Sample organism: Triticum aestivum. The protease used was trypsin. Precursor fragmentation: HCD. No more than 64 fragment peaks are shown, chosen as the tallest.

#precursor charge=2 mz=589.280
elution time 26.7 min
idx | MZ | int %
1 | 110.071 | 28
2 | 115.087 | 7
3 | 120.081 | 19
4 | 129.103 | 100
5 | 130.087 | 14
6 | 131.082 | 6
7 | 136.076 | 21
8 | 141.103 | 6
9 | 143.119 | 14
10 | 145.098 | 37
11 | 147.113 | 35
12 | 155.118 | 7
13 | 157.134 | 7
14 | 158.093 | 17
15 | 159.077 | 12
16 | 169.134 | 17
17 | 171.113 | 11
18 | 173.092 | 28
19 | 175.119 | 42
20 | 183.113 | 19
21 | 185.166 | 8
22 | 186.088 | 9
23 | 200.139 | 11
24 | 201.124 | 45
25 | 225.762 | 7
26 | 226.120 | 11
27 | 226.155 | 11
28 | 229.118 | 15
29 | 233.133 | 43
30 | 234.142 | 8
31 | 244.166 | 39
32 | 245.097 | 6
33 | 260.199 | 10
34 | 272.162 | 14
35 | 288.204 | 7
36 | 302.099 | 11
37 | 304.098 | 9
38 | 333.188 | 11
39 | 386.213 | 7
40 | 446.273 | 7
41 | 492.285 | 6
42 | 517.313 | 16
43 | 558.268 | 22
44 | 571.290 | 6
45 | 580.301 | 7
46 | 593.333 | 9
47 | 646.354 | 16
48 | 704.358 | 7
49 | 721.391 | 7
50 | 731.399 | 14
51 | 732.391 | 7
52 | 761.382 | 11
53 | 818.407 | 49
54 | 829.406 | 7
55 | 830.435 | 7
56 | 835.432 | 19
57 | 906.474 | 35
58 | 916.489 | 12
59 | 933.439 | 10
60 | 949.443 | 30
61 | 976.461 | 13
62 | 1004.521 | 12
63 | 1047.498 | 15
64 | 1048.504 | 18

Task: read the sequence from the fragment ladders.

Neutral precursor mass: 1176.545 Da, from m/z 589.280 at charge 2+.

Start at 19.018 (water plus a proton) and follow the y series from the C-terminus:
y1 175.119: +156.101 = R
y3 333.188: +158.069 = perhaps A + S, or G + T (order unknown)
y4 446.273: +113.085 = L/I
y5 517.313: +71.040 = A
y6 646.354: +129.041 = E
y7 761.382: +115.028 = D
y8 818.407: +57.025 = G
y9 949.443: +131.036 = M
y10 1048.504: +99.061 = V
Delta (MH+ - last y): 129.05 = E

Sequence with mass gaps: EVMGDEAL<158.069>R. L = Leu or Ile.

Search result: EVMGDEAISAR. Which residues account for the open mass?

Gap 158.069 -> SA (158.069)
Calculated mass 1176.544 Da; observed 1176.545 Da.

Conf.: confident, 99%
Interpreted peaks: 175.119 (y1 +R) | 333.188 (y3 +SA) | 446.273 (y4 +I) | 517.313 (y5 +A) | 646.354 (y6 +E) | 761.382 (y7 +D) | 818.407 (y8 +G) | 949.443 (y9 +M) | 1048.504 (y10 +V) | 229.118 (b2 +EV) | 158.093 (y1-17) | 201.124 (a2) | 272.162 (int(AIS)) | 302.099 (int(GDE)) | 304.098 (int(MGD))